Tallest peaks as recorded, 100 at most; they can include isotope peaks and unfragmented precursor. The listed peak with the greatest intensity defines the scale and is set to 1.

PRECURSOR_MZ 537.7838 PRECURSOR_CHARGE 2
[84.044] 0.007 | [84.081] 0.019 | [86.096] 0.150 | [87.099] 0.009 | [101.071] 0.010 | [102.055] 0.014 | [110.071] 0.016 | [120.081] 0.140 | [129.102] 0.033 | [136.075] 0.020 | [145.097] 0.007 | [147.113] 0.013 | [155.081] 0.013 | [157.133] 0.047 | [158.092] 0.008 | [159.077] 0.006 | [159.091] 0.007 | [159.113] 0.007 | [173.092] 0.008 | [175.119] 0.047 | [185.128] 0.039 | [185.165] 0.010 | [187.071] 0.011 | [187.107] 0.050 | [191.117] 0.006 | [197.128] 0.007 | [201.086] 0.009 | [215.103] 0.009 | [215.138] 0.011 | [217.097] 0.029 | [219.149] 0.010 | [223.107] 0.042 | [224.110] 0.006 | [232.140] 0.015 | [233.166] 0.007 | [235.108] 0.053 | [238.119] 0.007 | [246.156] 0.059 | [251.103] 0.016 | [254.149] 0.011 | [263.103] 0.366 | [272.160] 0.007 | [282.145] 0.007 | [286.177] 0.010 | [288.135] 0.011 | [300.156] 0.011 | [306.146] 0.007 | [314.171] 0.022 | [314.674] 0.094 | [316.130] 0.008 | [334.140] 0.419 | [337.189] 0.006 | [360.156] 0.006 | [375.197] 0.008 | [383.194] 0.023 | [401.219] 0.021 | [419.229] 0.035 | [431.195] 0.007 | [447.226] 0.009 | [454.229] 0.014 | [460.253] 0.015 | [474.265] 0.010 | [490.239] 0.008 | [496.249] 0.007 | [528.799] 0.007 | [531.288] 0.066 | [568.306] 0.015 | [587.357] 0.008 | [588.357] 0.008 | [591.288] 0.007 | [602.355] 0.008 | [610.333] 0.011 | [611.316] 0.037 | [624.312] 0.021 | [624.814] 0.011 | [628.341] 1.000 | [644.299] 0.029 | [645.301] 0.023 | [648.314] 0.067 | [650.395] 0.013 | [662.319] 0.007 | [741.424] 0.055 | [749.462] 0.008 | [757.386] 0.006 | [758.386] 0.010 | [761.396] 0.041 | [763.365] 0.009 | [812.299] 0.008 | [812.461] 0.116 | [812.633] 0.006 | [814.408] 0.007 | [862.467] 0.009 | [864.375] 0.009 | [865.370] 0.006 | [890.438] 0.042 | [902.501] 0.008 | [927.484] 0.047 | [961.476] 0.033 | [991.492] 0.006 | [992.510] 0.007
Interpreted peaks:
175.119: y1+ +R
246.156: y2+ +A
375.197: y3+ +E
474.265: y4+ +V
531.288: y5+ +G
628.341: y6+ +P
314.674: y6++
741.424: y7+ +L
812.461: y8+ +A
927.484: y9+ +D
263.103: b2+ +FD
334.140: b3+ +A
447.226: b4+ +L
158.092: y1-NH3+
610.333: y6-H2O+
611.316: y6-NH3+
316.130: b3-H2O+
235.108: a2+
306.146: a3+
419.229: a4+
155.081: internal PG
159.077: internal DA-CO
173.092: internal EA-CO
187.071: internal DA
201.086: internal EA
254.149: internal PGV
300.156: internal DAL
383.194: internal PGVE
454.229: internal PGVEA
84.044: immonium E-H2O
86.096: immonium L/I
102.055: immonium E
120.081: immonium F
87.099: immonium L/I isotope
Top hit: FDALPGVEAR
Match probability: 99%
Modifications: none
Formula: C48H75N13O15
Precursor error: +2.3 ppm
Bonds covered: 9 of 9
Protein: Heat shock protein 101, putative (TGME49_257990, S8GLC5)
Location: 501-510
Protein's organism: Toxoplasma gondii
Precursor neutral mass: 1073.553 Da
Looks chimeric with: IAEIGMGLDR/2 at m/z 537.78, with b2+ 185.128, b3+ 314.171, y4+ 460.253, y5+ 591.288, y6+ 648.314, y7+ 761.396, y8+ 890.438, y9+ 961.476

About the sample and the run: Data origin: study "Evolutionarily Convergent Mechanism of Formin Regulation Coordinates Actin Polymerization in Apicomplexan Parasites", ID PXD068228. The sample was taken from Toxoplasma gondii ME49. Sample conditions: strain: ME49; extract: in-gel tryptic digest. Digestion of the proteins employed trypsin. Mass spectrometer used: Orbitrap Eclipse.